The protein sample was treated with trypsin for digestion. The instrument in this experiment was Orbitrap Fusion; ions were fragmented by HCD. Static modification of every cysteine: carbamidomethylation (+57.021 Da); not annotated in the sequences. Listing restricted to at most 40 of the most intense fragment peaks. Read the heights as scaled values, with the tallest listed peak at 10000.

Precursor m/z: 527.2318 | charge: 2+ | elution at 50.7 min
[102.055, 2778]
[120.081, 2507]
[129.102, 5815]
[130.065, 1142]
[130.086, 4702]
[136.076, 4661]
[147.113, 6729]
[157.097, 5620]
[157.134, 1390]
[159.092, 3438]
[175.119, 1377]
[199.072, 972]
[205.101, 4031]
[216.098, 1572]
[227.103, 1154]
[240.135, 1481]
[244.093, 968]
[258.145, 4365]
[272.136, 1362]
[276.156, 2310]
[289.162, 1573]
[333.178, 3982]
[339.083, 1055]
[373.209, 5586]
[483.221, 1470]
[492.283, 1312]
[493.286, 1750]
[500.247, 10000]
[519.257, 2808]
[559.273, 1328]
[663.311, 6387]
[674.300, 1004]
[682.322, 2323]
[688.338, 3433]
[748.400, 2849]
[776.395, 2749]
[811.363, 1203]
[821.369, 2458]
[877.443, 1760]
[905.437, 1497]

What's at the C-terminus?
That is lysine (K).

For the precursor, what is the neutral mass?
1052.449 Da, obtained as 2 × (m/z − 1.00728).

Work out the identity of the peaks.
102.06: immonium E | 120.08: immonium F | 129.10: y(1)-H2O | 130.09: y(1)-NH3 | 147.11: y(1) | 205.10: a(2) | 258.15: y(2)-H2O | 276.16: y(2) | 373.21: y(3) | 559.27: y(5) | 674.30: y(6) | 821.37: y(7)

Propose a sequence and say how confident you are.
TMFDGEPEK
Confidence: 99%
Also possible: -
Probable co-eluting peptide: NEEYWGEK (2+, m/z 527.73): 244.09: b(2) | 333.18: y(3) | 519.26: y(4) | 682.32: y(5) | 811.36: y(6)